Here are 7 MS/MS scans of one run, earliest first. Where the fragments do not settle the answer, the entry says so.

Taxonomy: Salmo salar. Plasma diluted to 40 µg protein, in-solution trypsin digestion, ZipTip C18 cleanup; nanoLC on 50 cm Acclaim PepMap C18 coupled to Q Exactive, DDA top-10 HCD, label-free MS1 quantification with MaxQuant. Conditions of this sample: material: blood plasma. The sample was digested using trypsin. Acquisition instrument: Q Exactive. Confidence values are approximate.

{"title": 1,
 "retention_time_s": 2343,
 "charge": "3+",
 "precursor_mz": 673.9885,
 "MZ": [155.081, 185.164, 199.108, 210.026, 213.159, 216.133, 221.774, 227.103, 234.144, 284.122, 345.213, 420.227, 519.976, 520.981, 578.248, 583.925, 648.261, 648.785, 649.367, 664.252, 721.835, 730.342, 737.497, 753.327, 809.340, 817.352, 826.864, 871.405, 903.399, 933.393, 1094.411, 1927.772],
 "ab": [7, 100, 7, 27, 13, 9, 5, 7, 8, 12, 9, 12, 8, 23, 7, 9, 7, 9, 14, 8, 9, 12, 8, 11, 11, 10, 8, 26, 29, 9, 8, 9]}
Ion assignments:
ion	m/z
a2	185.164
y15²⁺	903.399
y15-CH4SO²⁺	871.405
y5	649.367
b2	213.159
y3	420.227
int GPE	284.122
y12-NH3²⁺	753.327
y13-H2O²⁺	817.352
y2-H2O	216.133
y2	234.144
int PE	227.103
int PE-CO	199.108
int GP	155.081
Plausible peptides:
- LVGPEQVM(ox)C(cam)HSDKTWSK isolated at M+2, highly likely, 85%
- something else, less likely, 15%

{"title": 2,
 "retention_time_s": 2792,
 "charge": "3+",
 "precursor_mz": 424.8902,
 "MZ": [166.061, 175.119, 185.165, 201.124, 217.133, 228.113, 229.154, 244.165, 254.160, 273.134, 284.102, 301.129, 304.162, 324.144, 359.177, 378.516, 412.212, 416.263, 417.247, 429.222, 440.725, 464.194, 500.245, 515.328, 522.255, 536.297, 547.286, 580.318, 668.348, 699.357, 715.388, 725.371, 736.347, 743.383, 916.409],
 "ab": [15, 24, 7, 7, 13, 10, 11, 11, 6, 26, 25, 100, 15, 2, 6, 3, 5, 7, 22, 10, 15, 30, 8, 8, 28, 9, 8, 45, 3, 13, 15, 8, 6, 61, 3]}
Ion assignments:
ion	m/z
b2	301.129
int PRPATG	580.318
b3	464.194
b9²⁺	522.255
a2	273.134
y2	229.154
b5²⁺	359.177
Plausible peptides:
- YHYPRPATGPL isolated at M+1, more likely than not, 75%
- something else, less likely, 25%

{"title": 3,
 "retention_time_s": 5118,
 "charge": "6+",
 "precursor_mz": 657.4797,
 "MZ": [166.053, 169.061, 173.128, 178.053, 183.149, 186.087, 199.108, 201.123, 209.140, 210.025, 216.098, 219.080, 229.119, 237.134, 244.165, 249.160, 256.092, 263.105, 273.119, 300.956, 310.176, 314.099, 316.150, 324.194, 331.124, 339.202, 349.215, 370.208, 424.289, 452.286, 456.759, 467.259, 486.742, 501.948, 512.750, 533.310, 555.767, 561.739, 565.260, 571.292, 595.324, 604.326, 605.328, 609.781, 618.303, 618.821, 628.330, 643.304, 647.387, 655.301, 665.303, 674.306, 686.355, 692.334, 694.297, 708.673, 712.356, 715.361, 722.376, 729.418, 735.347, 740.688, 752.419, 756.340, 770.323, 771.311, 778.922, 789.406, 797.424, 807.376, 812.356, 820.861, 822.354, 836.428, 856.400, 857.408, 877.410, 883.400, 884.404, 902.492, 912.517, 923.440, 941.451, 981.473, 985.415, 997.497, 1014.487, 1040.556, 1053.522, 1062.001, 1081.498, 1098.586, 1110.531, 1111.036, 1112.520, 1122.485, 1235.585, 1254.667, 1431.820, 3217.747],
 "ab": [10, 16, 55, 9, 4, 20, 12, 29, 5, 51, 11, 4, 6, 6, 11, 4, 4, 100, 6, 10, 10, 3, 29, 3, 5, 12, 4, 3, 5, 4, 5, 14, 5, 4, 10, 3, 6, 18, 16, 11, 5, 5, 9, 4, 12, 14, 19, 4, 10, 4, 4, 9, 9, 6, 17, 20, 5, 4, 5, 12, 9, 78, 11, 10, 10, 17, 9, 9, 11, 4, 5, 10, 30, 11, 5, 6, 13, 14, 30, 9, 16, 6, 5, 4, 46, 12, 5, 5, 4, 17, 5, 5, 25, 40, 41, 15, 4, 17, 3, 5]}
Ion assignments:
ion	m/z
y18³⁺	740.688
y7	985.415
y18²⁺+i	1111.036
y6	822.354
y18²⁺	1110.531
b2	186.087
y8²⁺	561.739
y17²⁺	1062.001
y5	694.297
b2-NH3	169.061
y4	565.260
y8	1122.485
int PPGSK	467.259
y13²⁺	877.410
y12²⁺	820.861
y11²⁺	756.340
y10-NH3²⁺	674.306
b3	273.119
y12-NH3²⁺	812.356
y14²⁺	941.451
int SQD	331.124
y9	1235.585
y9-NH3²⁺	609.781
b3-NH3	256.092
int PGSK	370.208
Plausible peptides:
- ANSQDMETFKTEVHVPPGSKIEFELHYQEMMQR isolated at M+3, highly likely, 85%
- something else, less likely, 15%

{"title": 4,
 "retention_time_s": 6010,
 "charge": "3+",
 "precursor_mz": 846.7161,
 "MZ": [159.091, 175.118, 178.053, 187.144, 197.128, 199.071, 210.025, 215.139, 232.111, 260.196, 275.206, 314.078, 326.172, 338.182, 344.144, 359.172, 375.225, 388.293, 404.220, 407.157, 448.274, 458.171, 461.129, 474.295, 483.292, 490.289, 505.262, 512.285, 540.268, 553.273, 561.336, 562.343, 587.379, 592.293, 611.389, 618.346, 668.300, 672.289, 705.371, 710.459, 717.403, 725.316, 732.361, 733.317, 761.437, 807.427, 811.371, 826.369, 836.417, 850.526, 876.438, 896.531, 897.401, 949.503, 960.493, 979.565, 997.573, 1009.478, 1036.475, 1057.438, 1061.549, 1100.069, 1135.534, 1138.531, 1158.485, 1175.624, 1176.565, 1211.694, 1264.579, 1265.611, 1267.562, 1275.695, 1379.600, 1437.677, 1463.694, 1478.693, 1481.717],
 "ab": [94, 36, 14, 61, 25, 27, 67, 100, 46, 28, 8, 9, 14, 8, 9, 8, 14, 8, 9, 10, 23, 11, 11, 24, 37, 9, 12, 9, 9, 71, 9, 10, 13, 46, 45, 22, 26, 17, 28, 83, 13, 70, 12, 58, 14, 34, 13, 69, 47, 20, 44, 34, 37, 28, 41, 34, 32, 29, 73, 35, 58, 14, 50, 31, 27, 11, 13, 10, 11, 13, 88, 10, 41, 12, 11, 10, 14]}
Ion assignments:
ion	m/z
b11	1267.562
y5	553.273
y7	725.316
y8	826.369
y9	897.401
y1	175.118
y10	1057.438
b10	1138.531
b9	1009.478
y11	1158.485
y6	668.300
b13-H2O	1463.694
b4	461.129
b3-H2O	314.078
y2	338.182
Plausible peptides:
- C(pyrocam)TSEPPRVVEELTC(cam)ATGDGSAYR, more likely than not, 70%
- something else, less likely, 30%

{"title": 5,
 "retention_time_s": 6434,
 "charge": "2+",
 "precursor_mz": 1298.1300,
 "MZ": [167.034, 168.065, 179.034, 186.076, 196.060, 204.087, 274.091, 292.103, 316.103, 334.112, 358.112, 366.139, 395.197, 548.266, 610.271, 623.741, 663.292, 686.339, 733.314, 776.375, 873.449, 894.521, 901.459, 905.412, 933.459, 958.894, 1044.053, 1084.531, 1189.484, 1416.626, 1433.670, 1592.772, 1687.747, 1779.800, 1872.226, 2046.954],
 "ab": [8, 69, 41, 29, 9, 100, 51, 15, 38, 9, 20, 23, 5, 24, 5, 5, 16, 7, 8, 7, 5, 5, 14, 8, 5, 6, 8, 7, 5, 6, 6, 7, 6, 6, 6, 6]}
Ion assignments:
ion	m/z
b5	548.266
y6	663.292
y8	905.412
y7	776.375
b17	2046.954
y12	1433.670
y12-NH3	1416.626
b8	933.459
Plausible peptides:
- FSVVDQEKIDHFMLELDGTENK isolated at M+1, highly likely, 90%

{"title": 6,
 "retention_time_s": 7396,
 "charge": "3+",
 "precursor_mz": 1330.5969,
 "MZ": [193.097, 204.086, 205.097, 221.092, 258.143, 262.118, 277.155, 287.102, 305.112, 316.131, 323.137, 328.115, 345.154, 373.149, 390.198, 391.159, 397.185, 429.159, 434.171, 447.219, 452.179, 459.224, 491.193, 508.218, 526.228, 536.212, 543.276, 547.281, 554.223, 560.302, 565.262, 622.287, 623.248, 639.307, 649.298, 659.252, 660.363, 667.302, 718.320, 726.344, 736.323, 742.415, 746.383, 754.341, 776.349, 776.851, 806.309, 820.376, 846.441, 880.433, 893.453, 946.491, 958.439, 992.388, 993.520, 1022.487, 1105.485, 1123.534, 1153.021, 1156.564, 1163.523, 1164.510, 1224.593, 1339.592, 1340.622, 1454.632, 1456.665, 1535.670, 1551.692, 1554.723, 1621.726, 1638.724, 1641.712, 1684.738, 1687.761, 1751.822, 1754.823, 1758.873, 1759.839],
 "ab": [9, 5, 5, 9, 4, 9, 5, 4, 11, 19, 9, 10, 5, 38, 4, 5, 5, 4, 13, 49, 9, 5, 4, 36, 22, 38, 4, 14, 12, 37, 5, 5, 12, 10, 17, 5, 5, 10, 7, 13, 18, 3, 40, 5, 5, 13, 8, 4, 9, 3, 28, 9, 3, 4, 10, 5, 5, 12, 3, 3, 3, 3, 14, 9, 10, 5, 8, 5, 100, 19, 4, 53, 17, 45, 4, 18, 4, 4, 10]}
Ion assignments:
ion	m/z
y13	1551.692
y14	1638.724
y4	447.219
y6	746.383
y5	560.302
y7	893.453
y15	1751.822
y10	1224.593
y13²⁺+i	776.851
y9	1123.534
int PDD	328.115
y11	1339.592
int GFG	262.118
int EGFG	391.159
y8	1022.487
y12	1454.632
int PDDTTE	659.252
y13²⁺	776.349
b28²⁺	1621.726
y3	390.198
int PDDT	429.159
y5-NH3	543.276
y2-H2O	258.143
y20²⁺	1153.021
Plausible peptides:
- DGSVDFN(deam)KDWVQYKEGFGYLSPDDTTEFWLGNEK isolated at M+2, about even, 40%
- DGSVDFNKDWVQ(deam)YKEGFGYLSPDDTTEFWLGNEK isolated at M+2, less likely, 30%
- DGSVDFNKDWVQYKEGFGYLSPDDTTEFWLGNEK isolated at M+3, less likely, 20%

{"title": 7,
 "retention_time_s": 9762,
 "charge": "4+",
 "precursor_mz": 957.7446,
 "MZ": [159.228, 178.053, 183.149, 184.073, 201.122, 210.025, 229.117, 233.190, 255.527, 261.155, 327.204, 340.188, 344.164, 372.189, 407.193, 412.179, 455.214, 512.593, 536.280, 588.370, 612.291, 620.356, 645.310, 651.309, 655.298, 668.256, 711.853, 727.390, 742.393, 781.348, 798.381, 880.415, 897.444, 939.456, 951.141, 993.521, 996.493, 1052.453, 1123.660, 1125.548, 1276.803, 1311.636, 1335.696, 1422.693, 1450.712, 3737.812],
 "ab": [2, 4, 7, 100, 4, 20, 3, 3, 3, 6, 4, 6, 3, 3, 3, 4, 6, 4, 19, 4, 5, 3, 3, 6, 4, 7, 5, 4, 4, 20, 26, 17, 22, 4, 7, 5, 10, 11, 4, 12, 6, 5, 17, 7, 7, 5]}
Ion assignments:
ion	m/z
y6	798.381
y7	897.444
b7	781.348
y4	536.280
b8	880.415
y11	1335.696
y9	1125.548
b10	1052.453
b14	1422.693
y12	1450.712
b6	668.256
y2	261.155
int PIE	340.188
y5	651.309
int DPIE	455.214
b14²⁺	711.853
y17-NH3²⁺	993.521
int NIV	327.204
b13²⁺	655.298
int LS	201.122
int DL	229.117
y3-NH3	372.189
Plausible peptides:
- ANHDTELVGDLSGILSNSLNIVIDPIEVVFDFQNK isolated at M+2, more likely than not, 75%
- ANHDTELVGDLSGILSN(deam)SLNIVIDPIEVVFDFQNK isolated at M+1, less likely, 5%
- ANHDTELVGDLSGILSNSLN(deam)IVIDPIEVVFDFQNK isolated at M+1, less likely, 5%